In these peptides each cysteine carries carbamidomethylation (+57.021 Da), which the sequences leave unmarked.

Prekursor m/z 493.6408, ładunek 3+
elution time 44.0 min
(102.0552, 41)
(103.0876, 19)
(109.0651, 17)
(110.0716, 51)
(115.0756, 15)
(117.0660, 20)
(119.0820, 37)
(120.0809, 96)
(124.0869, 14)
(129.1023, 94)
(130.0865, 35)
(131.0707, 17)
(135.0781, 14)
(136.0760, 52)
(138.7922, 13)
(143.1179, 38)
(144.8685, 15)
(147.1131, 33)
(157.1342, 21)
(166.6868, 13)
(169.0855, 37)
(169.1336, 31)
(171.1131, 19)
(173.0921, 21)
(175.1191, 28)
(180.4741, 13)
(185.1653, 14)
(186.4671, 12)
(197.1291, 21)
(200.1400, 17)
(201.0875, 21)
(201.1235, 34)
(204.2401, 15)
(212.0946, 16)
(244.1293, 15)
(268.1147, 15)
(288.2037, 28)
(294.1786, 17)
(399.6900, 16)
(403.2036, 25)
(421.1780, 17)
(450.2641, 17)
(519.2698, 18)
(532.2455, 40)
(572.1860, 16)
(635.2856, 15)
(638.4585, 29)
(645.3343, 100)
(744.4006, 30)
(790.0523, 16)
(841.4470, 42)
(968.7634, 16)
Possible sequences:
1. LKLVALPVLENNR, probability 0.99
PTMs: none | Share of listed intensity explained: 26% | Bonds covered: 6 of 12 | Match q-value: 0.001 | From protein: inorganic diphosphatase (ANACAC_00651, B0MAS5) | Organism: Anaerostipes caccae | Measured neutral mass: 1477.901 Da
Marked peaks:
645.3343 → y5
841.4470 → y7
102.0552 → immonium E
532.2455 → y4
169.1336 → b3-H2O(2+)
744.4006 → y6
638.4585 → b6
175.1191 → y1
403.2036 → y3

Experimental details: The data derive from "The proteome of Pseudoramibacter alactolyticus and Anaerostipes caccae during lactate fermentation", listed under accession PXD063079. Species listed for the study: Anaerostipes caccae and Pseudoramibacter alactolyticus. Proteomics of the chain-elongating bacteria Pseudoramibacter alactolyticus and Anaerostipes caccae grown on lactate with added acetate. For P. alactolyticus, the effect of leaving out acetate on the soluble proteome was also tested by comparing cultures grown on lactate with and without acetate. The sample: material: cells; time: mid-exponential phase. Digestion of the proteins employed trypsin. Fragmentation: HCD; instrument: Q Exactive.